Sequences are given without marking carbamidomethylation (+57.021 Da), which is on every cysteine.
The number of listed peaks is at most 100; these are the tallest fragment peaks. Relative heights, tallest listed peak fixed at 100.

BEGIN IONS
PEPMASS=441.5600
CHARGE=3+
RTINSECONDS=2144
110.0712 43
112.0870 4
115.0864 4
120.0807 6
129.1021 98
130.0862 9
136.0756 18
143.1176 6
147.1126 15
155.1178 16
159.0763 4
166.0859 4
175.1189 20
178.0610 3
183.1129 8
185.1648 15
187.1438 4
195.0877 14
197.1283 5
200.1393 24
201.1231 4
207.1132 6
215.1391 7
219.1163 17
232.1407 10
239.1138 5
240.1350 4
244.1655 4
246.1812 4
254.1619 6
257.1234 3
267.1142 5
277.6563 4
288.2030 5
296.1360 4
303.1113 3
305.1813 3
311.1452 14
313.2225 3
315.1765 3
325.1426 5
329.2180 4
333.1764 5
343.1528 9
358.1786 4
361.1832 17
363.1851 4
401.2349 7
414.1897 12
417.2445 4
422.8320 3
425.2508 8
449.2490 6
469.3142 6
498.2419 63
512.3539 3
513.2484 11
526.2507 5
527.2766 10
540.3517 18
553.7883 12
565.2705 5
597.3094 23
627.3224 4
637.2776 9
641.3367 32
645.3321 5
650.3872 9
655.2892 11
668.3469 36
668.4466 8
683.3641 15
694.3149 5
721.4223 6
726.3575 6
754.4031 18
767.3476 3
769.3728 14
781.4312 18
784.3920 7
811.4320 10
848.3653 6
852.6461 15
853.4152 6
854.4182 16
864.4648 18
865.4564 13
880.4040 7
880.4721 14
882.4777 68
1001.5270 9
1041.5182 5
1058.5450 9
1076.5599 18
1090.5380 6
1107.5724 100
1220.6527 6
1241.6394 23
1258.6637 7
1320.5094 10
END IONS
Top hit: M(ox)VGHTIAVHEGR 0.99
PTMs: oxidation on M1 | Calculated mass: 1321.6561 Da | Precursor mass error: +1.6 ppm | Backbone bonds with an ion: 9 of 11 | Cleavage: one end was not made by the enzyme | Order not shown by the fragments: M1-V2, G3-H4
Assignments: [(175.1189, "y1"), (232.1407, "y2"), (361.1832, "y3"), (498.2419, "y4"), (597.3094, "y5"), (668.3469, "y6"), (781.4312, "y7"), (882.4777, "y8"), (1076.5599, "y10"), (726.3575, "b7"), (864.4648, "y8-H2O"), (865.4564, "y8-NH3"), (1001.5270, "y9-H2O"), (1058.5450, "y10-H2O"), (183.1129, "b2-CH4SO"), (240.1350, "b3-CH4SO"), (219.1163, "a2"), (296.1360, "int. GHT"), (110.0712, "Imm-H"), (112.0870, "Imm-R-NH3")]

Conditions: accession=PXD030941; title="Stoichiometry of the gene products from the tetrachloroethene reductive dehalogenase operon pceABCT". Digest: trypsin. Analysis was carried out on Orbitrap Exploris 480.